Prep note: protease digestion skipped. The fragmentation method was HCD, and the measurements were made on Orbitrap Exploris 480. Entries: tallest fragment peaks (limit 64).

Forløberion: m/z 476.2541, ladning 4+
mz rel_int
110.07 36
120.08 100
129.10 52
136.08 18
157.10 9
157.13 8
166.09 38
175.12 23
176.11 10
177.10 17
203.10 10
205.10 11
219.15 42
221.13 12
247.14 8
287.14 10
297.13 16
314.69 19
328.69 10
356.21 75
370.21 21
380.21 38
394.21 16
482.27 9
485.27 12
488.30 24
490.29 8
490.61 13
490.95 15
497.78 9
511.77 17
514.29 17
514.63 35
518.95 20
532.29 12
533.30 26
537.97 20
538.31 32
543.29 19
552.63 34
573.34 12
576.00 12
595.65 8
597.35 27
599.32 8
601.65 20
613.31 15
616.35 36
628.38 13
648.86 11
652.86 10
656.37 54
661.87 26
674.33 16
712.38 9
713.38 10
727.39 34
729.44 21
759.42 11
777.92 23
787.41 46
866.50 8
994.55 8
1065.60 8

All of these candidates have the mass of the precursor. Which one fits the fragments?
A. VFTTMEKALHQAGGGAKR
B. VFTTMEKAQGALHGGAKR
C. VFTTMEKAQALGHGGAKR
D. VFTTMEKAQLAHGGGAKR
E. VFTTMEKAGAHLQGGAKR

E.

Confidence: 99%
Ion assignments:
m/z 110.07: H immonium
m/z 120.08: F immonium
m/z 175.12: y1
m/z 203.10: int. TT
m/z 219.15: a2
m/z 247.14: b2
m/z 485.27: y14^3
m/z 488.30: y5
m/z 497.78: y10^2
m/z 518.95: y15^3
m/z 533.30: y11^2
m/z 552.63: y16^3
m/z 597.35: y12^2
m/z 601.65: y17^3
m/z 616.35: y6
m/z 652.86: y13-H2O^2
m/z 661.87: y13^2
m/z 727.39: y14^2
m/z 729.44: y7
m/z 777.92: y15^2
m/z 866.50: y8
m/z 994.55: y10
m/z 1065.60: y11